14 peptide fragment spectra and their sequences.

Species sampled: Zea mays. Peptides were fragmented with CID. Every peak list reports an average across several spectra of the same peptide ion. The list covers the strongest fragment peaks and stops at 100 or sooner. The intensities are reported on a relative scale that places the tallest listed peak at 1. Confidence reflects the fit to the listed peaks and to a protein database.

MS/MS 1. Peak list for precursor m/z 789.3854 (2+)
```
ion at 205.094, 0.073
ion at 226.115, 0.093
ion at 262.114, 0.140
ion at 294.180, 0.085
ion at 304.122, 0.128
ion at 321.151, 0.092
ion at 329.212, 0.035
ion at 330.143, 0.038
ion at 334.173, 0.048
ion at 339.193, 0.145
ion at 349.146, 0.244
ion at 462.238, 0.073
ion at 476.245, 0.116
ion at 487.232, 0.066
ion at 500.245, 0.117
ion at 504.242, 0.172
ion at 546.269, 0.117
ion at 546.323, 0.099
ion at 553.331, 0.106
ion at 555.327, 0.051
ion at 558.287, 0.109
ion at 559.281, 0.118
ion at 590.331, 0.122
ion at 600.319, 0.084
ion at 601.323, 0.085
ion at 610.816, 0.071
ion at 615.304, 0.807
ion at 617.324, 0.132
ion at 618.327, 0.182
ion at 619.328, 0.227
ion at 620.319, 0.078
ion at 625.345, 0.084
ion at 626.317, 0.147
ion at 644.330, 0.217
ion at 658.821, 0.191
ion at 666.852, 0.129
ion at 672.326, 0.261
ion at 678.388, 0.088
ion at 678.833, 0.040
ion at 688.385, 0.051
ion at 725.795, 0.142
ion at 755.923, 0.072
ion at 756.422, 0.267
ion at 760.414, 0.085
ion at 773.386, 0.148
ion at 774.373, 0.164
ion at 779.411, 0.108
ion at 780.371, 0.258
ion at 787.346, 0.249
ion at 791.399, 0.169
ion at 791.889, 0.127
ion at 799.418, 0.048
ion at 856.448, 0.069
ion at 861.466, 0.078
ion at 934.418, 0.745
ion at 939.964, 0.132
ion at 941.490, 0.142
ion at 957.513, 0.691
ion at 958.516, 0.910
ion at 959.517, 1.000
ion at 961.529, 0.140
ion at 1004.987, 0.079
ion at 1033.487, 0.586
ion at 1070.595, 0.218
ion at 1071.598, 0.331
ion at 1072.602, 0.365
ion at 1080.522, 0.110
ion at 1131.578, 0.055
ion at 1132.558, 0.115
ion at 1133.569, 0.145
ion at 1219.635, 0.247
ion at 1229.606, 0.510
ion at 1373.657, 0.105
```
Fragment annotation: y2+ (294.18), y4+ (558.29), y5+ (672.33), y6+ (787.35), y7+ (934.42), y8+ (1033.49), y9+ (1132.56), y10+ (1229.61), y10++ (615.30), y11++ (658.82), y12+ (1373.66), b2+ (205.09), b3+ (262.11), b4+ (349.15), b7+ (644.33), b8+ (791.40), b7-H2O+ (626.32), b8-H2O+ (773.39), a4+ (321.15), p-H2O++ (780.37), y9+ 13C (1133.57)
Best match: GFGSPVVFDNTYFK 99%
Molecular formula: C76H104N16O21 | Calculated monoisotopic mass: 1576.7562 Da | Backbone bonds with an ion: 10 of 13

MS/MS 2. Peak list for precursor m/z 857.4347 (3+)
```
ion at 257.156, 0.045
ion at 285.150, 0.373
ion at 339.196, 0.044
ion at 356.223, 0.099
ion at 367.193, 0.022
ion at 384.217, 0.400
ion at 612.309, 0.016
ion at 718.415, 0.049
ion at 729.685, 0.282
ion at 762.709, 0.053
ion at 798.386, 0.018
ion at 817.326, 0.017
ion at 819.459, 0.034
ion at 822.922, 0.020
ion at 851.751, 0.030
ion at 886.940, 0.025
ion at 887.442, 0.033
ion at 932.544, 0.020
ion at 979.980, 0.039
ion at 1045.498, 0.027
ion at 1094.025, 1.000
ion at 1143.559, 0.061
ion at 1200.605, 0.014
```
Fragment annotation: y6+ (718.42), y7+ (819.46), y8+ (932.54), y15++ (886.94), y16++ (979.98), y17++ (1045.50), y18++ (1094.03), y19++ (1143.56), y19+++ (762.71), b3+ (285.15), b4+ (384.22), b6+ (612.31), b7+ (798.39), b4-NH3+ (367.19), a3+ (257.16), a4+ (356.22), p-NH3+++ (851.75), PMWEC[+57.0215]I internal (817.33), y15++ 13C (887.44)
Best match: GNLVPMWEC[+57.0215]IVSDHLTPVLAYR 90%
Molecular formula: C116H180N30O32S2 | Calculated monoisotopic mass: 2569.2821 Da | Backbone bonds with an ion: 8 of 21

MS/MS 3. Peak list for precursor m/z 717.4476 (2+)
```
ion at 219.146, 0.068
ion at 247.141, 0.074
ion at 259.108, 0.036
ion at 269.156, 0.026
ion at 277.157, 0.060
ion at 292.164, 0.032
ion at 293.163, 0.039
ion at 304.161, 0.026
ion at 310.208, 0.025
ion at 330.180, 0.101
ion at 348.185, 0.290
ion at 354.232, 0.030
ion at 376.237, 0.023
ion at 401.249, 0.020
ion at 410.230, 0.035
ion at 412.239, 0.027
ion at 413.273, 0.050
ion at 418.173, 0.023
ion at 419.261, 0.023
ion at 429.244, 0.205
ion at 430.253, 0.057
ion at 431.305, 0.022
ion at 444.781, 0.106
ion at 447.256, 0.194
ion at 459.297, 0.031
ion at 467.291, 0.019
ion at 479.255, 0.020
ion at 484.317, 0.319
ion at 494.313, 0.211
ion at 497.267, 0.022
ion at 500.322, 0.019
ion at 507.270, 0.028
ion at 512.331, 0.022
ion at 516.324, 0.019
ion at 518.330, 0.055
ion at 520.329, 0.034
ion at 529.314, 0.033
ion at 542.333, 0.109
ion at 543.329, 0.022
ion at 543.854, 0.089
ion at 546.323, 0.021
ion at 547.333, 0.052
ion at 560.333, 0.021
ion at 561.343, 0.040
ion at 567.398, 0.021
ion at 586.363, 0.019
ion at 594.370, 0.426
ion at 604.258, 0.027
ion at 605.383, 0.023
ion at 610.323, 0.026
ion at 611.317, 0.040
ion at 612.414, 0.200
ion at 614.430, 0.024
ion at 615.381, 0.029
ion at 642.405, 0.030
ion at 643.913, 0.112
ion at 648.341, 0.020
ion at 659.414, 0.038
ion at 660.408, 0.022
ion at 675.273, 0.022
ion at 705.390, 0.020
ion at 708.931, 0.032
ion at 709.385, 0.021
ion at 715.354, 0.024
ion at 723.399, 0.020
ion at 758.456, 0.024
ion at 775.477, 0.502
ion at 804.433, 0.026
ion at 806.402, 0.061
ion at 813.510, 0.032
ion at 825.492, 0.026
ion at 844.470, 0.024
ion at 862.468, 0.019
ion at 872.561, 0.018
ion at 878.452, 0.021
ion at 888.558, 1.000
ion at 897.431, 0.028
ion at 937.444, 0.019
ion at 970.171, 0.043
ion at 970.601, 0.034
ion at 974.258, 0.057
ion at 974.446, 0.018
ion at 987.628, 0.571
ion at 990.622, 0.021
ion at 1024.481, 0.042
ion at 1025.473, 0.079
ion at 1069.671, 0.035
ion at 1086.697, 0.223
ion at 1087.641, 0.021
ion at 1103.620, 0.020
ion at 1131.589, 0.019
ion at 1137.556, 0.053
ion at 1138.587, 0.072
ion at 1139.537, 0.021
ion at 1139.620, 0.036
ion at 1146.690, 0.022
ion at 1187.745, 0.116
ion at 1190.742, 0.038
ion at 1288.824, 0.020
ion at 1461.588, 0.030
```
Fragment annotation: y4+ (484.32), y5+ (612.41), y6+ (775.48), y7+ (888.56), y7++ (444.78), y8+ (987.63), y8++ (494.31), y9+ (1086.70), y9++ (543.85), y10+ (1187.75), y10++ (594.37), y11++ (643.91), b2+ (247.14), b3+ (348.19), b4+ (447.26), b5+ (546.32), b6+ (659.41), b10+ (1146.69), y4-NH3+ (467.29), y6-NH3+ (758.46), y8-NH3+ (970.60), y9-NH3+ (1069.67), b3-H2O+ (330.18), b4-H2O+ (429.24), a2+ (219.15), a4+ (419.26), a5+ (518.33), p-NH3++ (708.93), LY internal (277.16), YK internal (292.16), PVL internal (310.21), TVVL internal (413.27), b4-H2O+ 13C (430.25), b6+ 13C (660.41)
Best match: FVTVVLYKPVLR 99%
Molecular formula: C71H116N16O15 | Calculated monoisotopic mass: 1432.8806 Da | Backbone bonds with an ion: 9 of 11

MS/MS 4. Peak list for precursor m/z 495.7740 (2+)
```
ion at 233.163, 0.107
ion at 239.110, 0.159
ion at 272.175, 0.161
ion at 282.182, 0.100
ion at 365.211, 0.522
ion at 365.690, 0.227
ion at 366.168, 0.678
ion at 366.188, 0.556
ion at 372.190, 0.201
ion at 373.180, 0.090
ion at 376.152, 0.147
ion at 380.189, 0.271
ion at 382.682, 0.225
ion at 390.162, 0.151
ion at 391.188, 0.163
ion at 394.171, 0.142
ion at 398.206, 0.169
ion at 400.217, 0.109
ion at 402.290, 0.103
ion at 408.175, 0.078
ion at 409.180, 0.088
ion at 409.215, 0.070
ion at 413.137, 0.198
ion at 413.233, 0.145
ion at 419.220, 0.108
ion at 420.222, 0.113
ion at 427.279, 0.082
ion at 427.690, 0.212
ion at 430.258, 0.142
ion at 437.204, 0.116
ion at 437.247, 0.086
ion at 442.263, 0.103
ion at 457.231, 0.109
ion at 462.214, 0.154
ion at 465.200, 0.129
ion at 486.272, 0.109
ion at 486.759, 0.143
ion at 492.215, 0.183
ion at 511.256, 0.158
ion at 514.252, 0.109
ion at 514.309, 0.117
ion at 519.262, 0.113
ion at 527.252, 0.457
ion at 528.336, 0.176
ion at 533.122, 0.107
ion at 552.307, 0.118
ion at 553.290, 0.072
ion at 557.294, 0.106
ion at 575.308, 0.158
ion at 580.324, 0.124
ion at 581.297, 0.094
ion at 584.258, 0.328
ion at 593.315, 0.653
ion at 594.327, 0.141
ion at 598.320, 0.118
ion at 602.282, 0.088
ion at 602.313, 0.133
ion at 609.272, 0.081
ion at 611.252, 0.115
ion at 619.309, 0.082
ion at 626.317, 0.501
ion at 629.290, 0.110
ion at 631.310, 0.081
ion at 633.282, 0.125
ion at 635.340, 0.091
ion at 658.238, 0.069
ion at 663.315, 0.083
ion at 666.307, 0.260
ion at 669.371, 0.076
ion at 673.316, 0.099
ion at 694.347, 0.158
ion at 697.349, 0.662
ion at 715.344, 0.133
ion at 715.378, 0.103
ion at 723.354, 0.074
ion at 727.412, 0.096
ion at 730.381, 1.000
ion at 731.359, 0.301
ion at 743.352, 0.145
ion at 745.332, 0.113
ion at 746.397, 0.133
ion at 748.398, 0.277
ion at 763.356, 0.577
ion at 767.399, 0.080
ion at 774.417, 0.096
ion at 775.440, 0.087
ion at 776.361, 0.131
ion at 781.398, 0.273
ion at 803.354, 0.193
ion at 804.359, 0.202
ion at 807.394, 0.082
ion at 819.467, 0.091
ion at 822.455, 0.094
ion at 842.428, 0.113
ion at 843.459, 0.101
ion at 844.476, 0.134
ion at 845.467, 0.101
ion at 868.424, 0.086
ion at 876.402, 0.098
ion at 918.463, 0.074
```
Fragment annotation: y3+ (365.21), y5+ (593.32), y6+ (730.38), y6++ (365.69), y7+ (843.46), b3+ (398.21), b4+ (527.25), b5+ (626.32), b6+ (697.35), y5-H2O+ (575.31), y7-H2O++ (413.23), a2+ (233.16), a5+ (598.32), p-H2O++ (486.76), HEV internal (366.17), LHE internal (380.19), HEVA internal (437.20), y5+ 13C (594.33)
Best match: FLHEVAFK 99%
Molecular formula: C49H71N11O11 | Calculated monoisotopic mass: 989.5335 Da | Backbone bonds with an ion: 6 of 7

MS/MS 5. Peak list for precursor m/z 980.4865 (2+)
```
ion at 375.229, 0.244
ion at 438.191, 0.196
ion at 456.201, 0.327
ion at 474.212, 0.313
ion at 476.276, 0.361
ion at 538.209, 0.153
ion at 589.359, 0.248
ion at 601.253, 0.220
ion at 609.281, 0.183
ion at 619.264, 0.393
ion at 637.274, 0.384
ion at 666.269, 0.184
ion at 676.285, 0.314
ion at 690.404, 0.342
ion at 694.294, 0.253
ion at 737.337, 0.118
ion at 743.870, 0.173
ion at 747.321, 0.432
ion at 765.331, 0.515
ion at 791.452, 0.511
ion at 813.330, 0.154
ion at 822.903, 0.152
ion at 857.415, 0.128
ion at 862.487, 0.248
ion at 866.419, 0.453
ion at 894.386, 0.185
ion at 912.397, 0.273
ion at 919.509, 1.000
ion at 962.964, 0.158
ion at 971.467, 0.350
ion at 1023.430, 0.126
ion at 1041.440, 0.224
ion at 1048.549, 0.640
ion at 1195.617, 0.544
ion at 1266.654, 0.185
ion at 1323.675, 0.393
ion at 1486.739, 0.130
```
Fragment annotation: y3+ (375.23), y4+ (476.28), y5+ (589.36), y6+ (690.40), y7+ (791.45), y8+ (862.49), y9+ (919.51), y10+ (1048.55), y11+ (1195.62), y12+ (1266.65), y13+ (1323.68), y14+ (1486.74), y14++ (743.87), y16++ (822.90), y17++ (866.42), b5+ (474.21), b6+ (637.27), b7+ (694.29), b8+ (765.33), b9+ (912.40), b10+ (1041.44), y17-H2O++ (857.42), b5-H2O+ (456.20), b6-H2O+ (619.26), b7-H2O+ (676.29), b8-H2O+ (747.32), b9-H2O+ (894.39), b10-H2O+ (1023.43), a6+ (609.28), a8+ (737.34), p-H2O++ (971.47)
Best match: EVSGTYGAFEGATTLTSLR 99%
Molecular formula: C85H134N22O31 | Calculated monoisotopic mass: 1958.9585 Da | Backbone bonds with an ion: 14 of 18

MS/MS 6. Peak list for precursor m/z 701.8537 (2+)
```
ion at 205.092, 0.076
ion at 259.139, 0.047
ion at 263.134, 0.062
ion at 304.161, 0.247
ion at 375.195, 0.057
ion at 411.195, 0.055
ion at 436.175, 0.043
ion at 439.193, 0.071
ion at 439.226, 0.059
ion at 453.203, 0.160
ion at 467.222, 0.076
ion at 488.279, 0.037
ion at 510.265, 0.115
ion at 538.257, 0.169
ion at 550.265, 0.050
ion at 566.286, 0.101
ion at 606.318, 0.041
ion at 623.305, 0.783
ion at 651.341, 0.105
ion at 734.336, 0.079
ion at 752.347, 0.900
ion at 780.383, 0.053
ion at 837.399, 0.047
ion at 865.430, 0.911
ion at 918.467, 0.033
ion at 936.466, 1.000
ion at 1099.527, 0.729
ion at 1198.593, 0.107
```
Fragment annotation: y3+ (453.20), y4+ (566.29), y5+ (623.31), y6+ (752.35), y7+ (865.43), y8+ (936.47), y9+ (1099.53), y9++ (550.27), y10+ (1198.59), b2+ (205.09), b3+ (304.16), b4+ (467.22), b5+ (538.26), b6+ (651.34), b7+ (780.38), b8+ (837.40), y3-NH3+ (436.18), y6-H2O+ (734.34), a4+ (439.23), a5+ (510.27), VY internal (263.13)
Best match: GFVYALEGIYDR 99%
Molecular formula: C66H95N15O19 | Calculated monoisotopic mass: 1401.6929 Da | Backbone bonds with an ion: 8 of 11

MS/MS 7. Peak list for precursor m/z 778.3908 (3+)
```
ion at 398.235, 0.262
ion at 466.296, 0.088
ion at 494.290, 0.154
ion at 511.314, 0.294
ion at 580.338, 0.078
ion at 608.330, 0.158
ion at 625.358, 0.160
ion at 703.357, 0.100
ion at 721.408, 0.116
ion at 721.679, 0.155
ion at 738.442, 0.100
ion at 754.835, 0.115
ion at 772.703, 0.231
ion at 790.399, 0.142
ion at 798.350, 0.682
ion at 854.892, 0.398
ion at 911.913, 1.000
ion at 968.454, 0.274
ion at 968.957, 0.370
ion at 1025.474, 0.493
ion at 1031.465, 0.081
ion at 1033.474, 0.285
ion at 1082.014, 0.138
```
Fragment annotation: y6+ (703.36), y7+ (790.40), y14++ (754.84), y15++ (798.35), y16++ (854.89), y17++ (911.91), y18++ (968.45), y19++ (1025.47), y20++ (1082.01), y20+++ (721.68), b4+ (398.24), b5+ (511.31), b6+ (625.36), b7+ (738.44), b5-NH3+ (494.29), b6-NH3+ (608.33), b7-NH3+ (721.41), p-NH3+++ (772.70), y18++ 13C (968.96)
Best match: GLLNINISSDSVDNTSDAVDKR 90%
Molecular formula: C95H161N29O39 | Calculated monoisotopic mass: 2332.1506 Da | Backbone bonds with an ion: 9 of 21

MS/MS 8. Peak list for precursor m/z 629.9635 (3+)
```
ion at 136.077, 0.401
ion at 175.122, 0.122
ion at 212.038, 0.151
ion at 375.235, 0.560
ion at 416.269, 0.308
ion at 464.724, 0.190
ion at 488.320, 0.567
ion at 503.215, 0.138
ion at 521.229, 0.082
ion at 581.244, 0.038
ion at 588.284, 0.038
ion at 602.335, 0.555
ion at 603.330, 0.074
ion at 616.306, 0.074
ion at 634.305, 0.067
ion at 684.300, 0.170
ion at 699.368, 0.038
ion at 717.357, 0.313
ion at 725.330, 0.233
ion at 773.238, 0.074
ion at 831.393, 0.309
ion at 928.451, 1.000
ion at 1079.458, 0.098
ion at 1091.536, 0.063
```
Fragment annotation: y1+ (175.12), y3+ (416.27), y5+ (602.34), y6+ (717.36), y7+ (831.39), y8+ (928.45), y8++ (464.72), y9+ (1091.54), b4+ (521.23), b5+ (634.31), y6-H2O+ (699.37), b4-H2O+ (503.22), b5-H2O+ (616.31), immonium Y (136.08), y5+ 13C (603.33)
Best match: EYLDIYYPNDGELQR 99%
Molecular formula: C85H122N20O29 | Calculated monoisotopic mass: 1886.8687 Da | Backbone bonds with an ion: 9 of 14

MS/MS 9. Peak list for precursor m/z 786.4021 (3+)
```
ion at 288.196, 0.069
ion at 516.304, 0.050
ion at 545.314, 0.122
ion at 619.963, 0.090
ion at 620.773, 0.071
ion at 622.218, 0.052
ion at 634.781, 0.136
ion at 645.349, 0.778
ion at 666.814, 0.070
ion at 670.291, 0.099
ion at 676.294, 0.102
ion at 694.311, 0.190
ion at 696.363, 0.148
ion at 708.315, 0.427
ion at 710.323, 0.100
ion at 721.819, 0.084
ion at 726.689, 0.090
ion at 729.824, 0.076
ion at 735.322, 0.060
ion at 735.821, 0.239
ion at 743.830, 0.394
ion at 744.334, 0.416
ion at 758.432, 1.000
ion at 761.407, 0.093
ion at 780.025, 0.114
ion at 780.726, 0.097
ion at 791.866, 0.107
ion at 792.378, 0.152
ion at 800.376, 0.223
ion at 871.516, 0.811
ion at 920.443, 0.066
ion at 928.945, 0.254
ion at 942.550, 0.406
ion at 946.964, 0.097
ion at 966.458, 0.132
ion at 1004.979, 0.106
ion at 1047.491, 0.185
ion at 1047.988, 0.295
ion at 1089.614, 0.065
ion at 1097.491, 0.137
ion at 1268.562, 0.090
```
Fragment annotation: y2+ (288.20), y4+ (516.30), y5+ (645.35), y6+ (758.43), y7+ (871.52), y8+ (942.55), y9+ (1089.61), y9++ (545.31), y12++ (696.36), b10+ (966.46), b11+ (1097.49), b13+ (1268.56), b13++ (634.78), b14++ (708.32), b15++ (743.83), b16++ (800.38), b15-NH3++ (735.32), b16-NH3++ (791.87), p-NH3+++ (780.73), b15++ 13C (744.33), b16-NH3++ 13C (792.38)
Best match: GTQSGAHVDIMGNFALIEDIIR 90%
Molecular formula: C102H165N29O33S | Calculated monoisotopic mass: 2356.1845 Da | Backbone bonds with an ion: 9 of 21

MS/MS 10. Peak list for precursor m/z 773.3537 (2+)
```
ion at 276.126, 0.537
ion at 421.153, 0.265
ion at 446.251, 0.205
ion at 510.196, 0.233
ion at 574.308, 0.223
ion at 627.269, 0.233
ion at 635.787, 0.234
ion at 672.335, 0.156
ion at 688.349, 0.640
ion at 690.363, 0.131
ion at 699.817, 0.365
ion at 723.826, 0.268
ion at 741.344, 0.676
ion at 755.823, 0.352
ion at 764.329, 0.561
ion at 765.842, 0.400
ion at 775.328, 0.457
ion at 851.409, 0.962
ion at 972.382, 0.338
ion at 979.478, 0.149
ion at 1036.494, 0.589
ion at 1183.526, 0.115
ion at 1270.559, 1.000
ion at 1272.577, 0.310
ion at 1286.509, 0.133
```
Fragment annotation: y4+ (446.25), y5+ (574.31), y6+ (688.35), y7+ (851.41), y8+ (979.48), y9+ (1036.49), y10+ (1183.53), y11+ (1270.56), y11++ (635.79), y12++ (699.82), b2+ (276.13), b4+ (510.20), b8+ (972.38), b11+ (1286.51), y11-NH3++ (627.27), p-CH4SO++ (741.34), p-H2O++ (764.33)
Best match: FQSM[+15.9949]GQYNQGELK 99%
Molecular formula: C66H100N18O23S | Calculated monoisotopic mass: 1544.6929 Da | Backbone bonds with an ion: 10 of 12

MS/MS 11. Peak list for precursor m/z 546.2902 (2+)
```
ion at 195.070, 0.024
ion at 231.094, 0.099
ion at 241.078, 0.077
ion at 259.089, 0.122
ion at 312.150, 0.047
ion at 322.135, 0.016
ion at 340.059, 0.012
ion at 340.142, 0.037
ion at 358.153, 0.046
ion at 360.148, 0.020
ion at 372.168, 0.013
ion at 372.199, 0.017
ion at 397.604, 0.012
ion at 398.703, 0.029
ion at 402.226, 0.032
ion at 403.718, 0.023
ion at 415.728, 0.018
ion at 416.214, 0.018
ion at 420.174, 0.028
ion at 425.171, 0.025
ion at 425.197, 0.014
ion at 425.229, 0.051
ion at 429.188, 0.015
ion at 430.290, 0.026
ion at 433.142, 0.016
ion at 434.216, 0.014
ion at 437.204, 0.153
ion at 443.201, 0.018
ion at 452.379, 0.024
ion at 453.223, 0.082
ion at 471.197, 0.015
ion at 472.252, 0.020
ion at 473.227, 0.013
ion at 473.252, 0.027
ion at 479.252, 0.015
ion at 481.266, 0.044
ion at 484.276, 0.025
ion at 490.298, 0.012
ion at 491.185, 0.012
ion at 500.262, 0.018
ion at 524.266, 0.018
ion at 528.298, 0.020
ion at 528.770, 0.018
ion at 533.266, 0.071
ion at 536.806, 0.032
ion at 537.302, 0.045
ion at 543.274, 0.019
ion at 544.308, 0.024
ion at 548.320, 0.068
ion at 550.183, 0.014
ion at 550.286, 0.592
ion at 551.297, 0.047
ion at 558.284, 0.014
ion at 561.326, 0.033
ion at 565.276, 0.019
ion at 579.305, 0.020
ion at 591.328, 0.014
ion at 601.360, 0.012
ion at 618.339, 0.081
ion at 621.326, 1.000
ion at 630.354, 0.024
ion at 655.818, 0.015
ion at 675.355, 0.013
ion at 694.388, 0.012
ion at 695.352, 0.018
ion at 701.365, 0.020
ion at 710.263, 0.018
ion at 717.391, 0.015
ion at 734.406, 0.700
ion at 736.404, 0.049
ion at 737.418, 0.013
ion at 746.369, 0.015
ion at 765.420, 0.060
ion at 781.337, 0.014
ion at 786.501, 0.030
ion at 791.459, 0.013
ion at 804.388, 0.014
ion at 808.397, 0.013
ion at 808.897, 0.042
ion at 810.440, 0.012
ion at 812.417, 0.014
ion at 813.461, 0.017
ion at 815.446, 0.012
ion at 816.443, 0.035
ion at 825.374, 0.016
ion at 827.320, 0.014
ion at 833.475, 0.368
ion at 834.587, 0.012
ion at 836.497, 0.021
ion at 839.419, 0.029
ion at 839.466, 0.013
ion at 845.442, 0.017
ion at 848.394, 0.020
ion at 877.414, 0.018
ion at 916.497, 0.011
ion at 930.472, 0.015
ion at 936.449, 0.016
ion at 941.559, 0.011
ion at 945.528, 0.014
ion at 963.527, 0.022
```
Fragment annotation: y3+ (437.20), y4+ (550.29), y5+ (621.33), y6+ (734.41), y7+ (833.48), b2+ (259.09), b3+ (358.15), y3-NH3+ (420.17), y4-NH3+ (533.27), y6-NH3+ (717.39), y7-H2O+ (815.45), y7-NH3+ (816.44), y8-NH3++ (473.25), b2-H2O+ (241.08), b3-H2O+ (340.14), b4-H2O+ (453.22), b5-H2O+ (524.27), a2+ (231.09), y4+ 13C (551.30)
Best match: EEVLALFDR 99%
Molecular formula: C49H78N12O16 | Calculated monoisotopic mass: 1090.5659 Da | Backbone bonds with an ion: 5 of 8

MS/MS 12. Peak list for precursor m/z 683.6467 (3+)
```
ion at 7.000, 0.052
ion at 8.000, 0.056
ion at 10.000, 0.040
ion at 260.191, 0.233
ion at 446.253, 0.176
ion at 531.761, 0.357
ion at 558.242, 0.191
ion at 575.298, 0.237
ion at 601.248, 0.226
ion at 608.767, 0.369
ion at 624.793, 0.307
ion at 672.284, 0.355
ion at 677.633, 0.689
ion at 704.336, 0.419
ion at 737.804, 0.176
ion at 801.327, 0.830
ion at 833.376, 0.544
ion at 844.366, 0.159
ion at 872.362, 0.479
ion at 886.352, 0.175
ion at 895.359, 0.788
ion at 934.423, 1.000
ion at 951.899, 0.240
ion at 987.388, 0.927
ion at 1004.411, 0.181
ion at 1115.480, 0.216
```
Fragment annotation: y2+ (260.19), y4+ (446.25), y5+ (575.30), y6+ (704.34), y7+ (833.38), y8+ (934.42), y9++ (531.76), y11++ (624.79), b5+ (601.25), b6+ (672.28), b7+ (801.33), b8+ (872.36), b9+ (987.39), b10+ (1115.48), b10++ (558.24), b11++ (608.77), b13++ (737.80), b16++ (895.36), b17++ (951.90), b16-H2O++ (886.35), a8+ (844.37), p-H2O+++ (677.63)
Best match: GEREEAEADKTEEEGEIK 99%
Molecular formula: C82H133N23O38 | Calculated monoisotopic mass: 2047.9182 Da | Backbone bonds with an ion: 12 of 17

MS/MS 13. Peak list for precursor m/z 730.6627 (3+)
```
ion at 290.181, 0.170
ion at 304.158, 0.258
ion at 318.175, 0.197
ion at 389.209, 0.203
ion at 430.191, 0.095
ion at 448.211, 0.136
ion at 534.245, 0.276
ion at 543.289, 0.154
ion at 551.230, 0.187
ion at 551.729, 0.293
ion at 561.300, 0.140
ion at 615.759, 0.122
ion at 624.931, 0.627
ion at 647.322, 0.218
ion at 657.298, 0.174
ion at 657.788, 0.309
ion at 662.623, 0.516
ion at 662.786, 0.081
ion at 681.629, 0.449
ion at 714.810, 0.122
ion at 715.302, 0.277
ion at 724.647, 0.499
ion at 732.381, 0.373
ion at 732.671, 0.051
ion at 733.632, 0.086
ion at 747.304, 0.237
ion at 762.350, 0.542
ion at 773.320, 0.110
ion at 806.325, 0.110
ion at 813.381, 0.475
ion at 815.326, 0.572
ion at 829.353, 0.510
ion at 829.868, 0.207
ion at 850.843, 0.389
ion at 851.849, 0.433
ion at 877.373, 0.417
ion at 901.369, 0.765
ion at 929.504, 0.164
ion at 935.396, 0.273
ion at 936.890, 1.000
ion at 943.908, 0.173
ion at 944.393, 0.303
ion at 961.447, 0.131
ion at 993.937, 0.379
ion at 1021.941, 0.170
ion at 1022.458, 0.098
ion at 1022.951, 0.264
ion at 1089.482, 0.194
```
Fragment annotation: y2+ (304.16), y4+ (534.25), y5+ (647.32), y6+ (762.35), y7+ (877.37), y9++ (551.23), y10++ (615.76), y13++ (815.33), y14++ (850.84), y15++ (901.37), y16++ (936.89), y16+++ (624.93), y17+++ (662.62), y18++ (1021.94), y18+++ (681.63), b3+ (318.18), b4+ (389.21), b6+ (561.30), b8+ (813.38), b10+ (1089.48), b12++ (657.30), b13++ (714.81), b17++ (943.91), y7-H2O++ (430.19), y13-H2O++ (806.33), b6-H2O+ (543.29), a3+ (290.18), p-H2O+++ (724.65), b17++ 13C (944.39), y18++ 13C (1022.46)
Best match: FGIATAHDFESHDDITEER 99%
Molecular formula: C94H136N26O35 | Calculated monoisotopic mass: 2188.9661 Da | Backbone bonds with an ion: 14 of 18 | Source protein: Photosystem I P700 chlorophyll a apoprotein A2 (psaB, P04967)

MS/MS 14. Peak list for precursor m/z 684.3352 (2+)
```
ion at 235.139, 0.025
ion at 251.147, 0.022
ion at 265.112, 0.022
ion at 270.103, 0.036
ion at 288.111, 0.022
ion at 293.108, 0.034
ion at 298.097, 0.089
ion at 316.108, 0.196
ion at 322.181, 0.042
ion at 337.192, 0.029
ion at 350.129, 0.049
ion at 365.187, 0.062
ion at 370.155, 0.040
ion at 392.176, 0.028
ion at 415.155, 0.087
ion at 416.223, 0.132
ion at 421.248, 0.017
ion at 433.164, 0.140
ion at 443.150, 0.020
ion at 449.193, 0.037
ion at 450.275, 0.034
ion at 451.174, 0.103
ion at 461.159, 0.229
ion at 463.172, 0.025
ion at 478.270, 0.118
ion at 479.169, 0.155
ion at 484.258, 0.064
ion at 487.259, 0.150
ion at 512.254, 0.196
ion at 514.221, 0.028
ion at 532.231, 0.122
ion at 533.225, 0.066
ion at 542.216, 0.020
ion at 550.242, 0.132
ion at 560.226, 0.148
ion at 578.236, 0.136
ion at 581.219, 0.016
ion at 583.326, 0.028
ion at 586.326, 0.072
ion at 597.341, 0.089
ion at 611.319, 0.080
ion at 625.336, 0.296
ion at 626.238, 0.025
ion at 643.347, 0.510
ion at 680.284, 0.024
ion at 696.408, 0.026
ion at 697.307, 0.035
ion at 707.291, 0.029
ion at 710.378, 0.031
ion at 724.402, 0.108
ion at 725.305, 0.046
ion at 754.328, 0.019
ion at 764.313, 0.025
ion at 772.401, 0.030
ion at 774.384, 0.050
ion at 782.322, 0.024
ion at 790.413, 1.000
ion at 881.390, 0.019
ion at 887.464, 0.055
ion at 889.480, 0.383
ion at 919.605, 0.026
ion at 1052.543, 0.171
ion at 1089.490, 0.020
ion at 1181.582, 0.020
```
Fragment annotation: y3+ (416.22), y4+ (487.26), y5+ (586.33), y6+ (643.35), y7+ (790.41), y8+ (889.48), y9+ (1052.54), y10+ (1181.58), b3+ (316.11), b4+ (479.17), b5+ (578.24), b6+ (725.31), b7+ (782.32), b8+ (881.39), b10+ (1089.49), b3-H2O+ (298.10), b4-H2O+ (461.16), b5-H2O+ (560.23), b6-H2O+ (707.29), b7-H2O+ (764.31), a3+ (288.11), a4+ (451.17), a5+ (550.24), a6+ (697.31), a7+ (754.33), HI internal (251.15), EY-CO internal (265.11), EY internal (293.11), AHI internal (322.18), GEY internal (350.13), GVAH internal (365.19), EYV internal (392.18), VAHI internal (421.25), GEYV internal (449.19)
Best match: EGEYVFGVAHIF 99%
Molecular formula: C66H90N14O18 | Calculated monoisotopic mass: 1366.6558 Da | Backbone bonds with an ion: 9 of 11